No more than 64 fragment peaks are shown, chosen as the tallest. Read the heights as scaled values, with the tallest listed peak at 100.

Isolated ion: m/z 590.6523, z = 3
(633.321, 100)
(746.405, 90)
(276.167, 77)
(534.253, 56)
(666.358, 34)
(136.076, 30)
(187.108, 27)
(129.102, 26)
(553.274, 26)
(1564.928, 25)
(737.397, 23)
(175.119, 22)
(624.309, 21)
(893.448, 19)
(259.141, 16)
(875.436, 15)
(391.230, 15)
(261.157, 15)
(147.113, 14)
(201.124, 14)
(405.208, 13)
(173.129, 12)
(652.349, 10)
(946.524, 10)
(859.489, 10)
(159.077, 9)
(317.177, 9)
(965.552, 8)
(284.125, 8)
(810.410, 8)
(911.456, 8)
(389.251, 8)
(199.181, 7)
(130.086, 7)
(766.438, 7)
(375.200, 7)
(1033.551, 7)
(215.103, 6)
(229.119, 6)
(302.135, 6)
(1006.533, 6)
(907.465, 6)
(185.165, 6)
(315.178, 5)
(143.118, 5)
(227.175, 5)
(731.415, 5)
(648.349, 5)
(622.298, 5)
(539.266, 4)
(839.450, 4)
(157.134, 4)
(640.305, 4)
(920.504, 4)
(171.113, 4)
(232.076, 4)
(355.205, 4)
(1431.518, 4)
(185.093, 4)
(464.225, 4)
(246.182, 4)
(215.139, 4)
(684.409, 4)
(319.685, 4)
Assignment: GSHSLAIASSLLVEETR
Assignment confidence: firm, 99%
Mods: none; Theoretical neutral mass: 1768.9319 Da; Backbone bonds with an ion: 11 of 16
Fragment matches: [(159.077, "internal-AS"), (173.129, "internal-SL-CO"), (175.119, "y1"), (199.181, "internal-LL-CO"), (201.124, "internal-SL"), (227.175, "internal-LL"), (229.119, "internal-VE"), (259.141, "y2-NH3"), (276.167, "y2"), (405.208, "y3"), (464.225, "b5-H2O"), (534.253, "y4"), (553.274, "b6"), (633.321, "y5"), (648.349, "b7-H2O"), (666.358, "b7"), (737.397, "b8"), (746.405, "y6"), (859.489, "y7"), (893.448, "b10-H2O"), (911.456, "b10"), (946.524, "y8"), (1006.533, "b11-H2O"), (1033.551, "y9")]

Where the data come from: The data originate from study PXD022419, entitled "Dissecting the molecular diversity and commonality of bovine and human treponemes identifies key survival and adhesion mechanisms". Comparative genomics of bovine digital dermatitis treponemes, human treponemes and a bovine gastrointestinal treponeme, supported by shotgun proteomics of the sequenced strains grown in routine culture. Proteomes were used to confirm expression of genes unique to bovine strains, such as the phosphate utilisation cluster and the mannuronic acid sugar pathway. The sample was digested using trypsin. Spectra were acquired on Q Exactive.